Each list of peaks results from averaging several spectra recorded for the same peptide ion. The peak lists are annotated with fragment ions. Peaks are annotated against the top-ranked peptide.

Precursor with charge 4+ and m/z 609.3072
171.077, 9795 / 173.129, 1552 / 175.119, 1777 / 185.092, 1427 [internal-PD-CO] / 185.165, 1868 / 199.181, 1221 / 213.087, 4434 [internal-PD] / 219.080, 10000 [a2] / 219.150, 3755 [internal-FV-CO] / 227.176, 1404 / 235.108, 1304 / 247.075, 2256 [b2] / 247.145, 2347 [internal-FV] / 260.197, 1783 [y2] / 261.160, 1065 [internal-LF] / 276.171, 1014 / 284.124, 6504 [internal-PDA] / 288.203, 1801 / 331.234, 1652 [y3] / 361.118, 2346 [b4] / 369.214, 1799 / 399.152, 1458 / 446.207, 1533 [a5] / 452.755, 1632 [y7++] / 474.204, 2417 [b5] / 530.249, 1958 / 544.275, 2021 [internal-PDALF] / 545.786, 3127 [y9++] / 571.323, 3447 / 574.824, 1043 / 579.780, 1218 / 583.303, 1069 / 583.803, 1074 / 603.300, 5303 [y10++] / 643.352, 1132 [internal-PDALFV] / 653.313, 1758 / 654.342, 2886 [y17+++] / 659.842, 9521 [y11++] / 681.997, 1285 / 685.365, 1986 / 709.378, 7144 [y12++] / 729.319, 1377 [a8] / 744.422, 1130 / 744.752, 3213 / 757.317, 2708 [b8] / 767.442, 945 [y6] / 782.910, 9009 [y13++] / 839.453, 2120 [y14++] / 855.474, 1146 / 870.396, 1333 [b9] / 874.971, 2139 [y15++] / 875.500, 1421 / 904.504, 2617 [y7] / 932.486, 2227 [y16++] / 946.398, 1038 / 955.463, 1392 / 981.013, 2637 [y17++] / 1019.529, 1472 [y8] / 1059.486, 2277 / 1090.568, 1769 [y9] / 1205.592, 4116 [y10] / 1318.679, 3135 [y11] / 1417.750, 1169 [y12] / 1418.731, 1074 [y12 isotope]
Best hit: DMGGLPDALFVIDADHEH[Carbamidomethyl]IAIK
Reliability: 80%
Could also be: DMGGLPDALFVIDADHE[Carbamidomethyl]HIAIK, probability 15%
Localization is not certain.
Protein match: Small ribosomal subunit protein uS2 (rpsB, P0A7V0)
Protein positions: 153-174
Species: Escherichia coli

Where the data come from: Sample species: Escherichia coli. Frag. method: HCD.